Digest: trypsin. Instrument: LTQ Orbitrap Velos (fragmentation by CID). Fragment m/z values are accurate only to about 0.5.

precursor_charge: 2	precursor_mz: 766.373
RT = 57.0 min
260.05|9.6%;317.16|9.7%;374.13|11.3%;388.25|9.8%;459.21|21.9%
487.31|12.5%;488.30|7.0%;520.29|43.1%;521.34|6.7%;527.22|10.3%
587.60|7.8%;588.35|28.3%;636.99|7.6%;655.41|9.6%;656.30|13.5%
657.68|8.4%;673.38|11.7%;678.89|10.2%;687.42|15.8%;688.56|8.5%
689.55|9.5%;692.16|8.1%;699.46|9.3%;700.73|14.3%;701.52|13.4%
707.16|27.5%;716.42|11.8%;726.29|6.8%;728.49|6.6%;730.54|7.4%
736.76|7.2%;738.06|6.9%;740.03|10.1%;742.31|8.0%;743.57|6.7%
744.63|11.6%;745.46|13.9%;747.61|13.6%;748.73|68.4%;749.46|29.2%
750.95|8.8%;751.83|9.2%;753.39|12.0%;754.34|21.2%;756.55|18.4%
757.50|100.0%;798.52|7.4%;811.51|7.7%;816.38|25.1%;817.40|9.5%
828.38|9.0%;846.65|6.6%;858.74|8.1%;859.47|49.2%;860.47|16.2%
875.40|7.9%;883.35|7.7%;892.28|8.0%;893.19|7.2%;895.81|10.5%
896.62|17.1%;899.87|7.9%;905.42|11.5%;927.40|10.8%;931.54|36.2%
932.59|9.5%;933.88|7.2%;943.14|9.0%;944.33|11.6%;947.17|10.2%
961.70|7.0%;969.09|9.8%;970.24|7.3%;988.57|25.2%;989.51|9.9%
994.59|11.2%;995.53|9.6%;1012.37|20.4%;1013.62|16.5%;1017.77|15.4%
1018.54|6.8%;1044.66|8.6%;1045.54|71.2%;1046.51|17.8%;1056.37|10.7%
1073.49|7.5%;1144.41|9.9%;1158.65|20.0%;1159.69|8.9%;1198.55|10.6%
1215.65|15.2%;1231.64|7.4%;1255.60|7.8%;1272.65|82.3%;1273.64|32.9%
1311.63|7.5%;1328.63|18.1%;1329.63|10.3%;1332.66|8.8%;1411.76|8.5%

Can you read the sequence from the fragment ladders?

The neutral mass of the precursor (m/z 766.373, 2+) is 1530.731 Da.

y-ion ladder, read starting at the C-terminus, from H2O plus a proton (19.018):
y? 317.16: +298.14 = an unread stretch
y? 388.25: +71.09 = A
y? 588.35: +200.10 = a gap that fits A + E, or L/I + S, or T + V (order open)
y? 687.42: +99.07 = V
y? 816.38: +128.96 = E
y? 931.54: +115.16 = D
y? 1045.54: +114.00 = N
y? 1158.65: +113.11 = L/I
y? 1272.65: +114.00 = N
From the last y ion to the whole peptide (MH+): 259.09 = a gap that fits K/Q + M (order open)

b series read N-terminus first; origin at a proton (1.007):
b2 260.05: +259.04 = a gap that fits K/Q + M (order open)
b3 374.13: +114.08 = N
b4 487.31: +113.18 = L/I
b6 716.42: +229.11 = a gap that fits D + N, or K/Q + T (order open)
b8 944.33: +227.91 = a gap that fits D + L/I, or E + V, or M + P, or N + N (order open)
b9 1073.49: +129.16 = E
b10 1144.41: +70.92 = A
b11 1215.65: +71.24 = A
b12 1328.63: +112.98 = L/I
What remains between the final b ion and the whole peptide (MH+, less water)? 185.10 = a gap that fits A + N, or G + K/Q (order open)

Reading, N- to C-terminus: [259.04]NLNDEVEAAL[185.10] (unresolved stretches are given as masses). L is written for L/I.

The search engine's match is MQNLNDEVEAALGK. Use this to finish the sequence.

259.04 Da is MQ, whose residues add up to 259.099.
185.10 Da is GK, whose residues add up to 185.116.
Its calculated mass is 1530.735 Da, and the precursor gives 1530.731.

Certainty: 0.99
Assignments: b2 = 260.05 | y3 = 317.16 | b3 = 374.13 | y4 = 388.25 | y5 or a4 = 459.21 | b4 = 487.31 | y6 = 588.35 | y12^2+ = 636.99 | y7 = 687.42 | y7 isotope = 688.56 | b6 = 716.42 | prec-18^2+ = 757.50 | y8-18 = 798.52 | y8 = 816.38 | y8 isotope = 817.40 | b7-17 = 828.38 | b8-17 = 927.40 | y9 = 931.54 | y9 isotope = 932.59 | b8 = 944.33 | y10 = 1045.54 | y10 isotope = 1046.51 | b9-17 = 1056.37 | b9 = 1073.49 | b10 = 1144.41 | y11 = 1158.65 | y11 isotope = 1159.69 | b11-17 = 1198.55 | b11 = 1215.65 | y12-17 = 1255.60 | y12 = 1272.65 | y12 isotope = 1273.64 | b12-17 = 1311.63 | b12 = 1328.63 | b12 isotope = 1329.63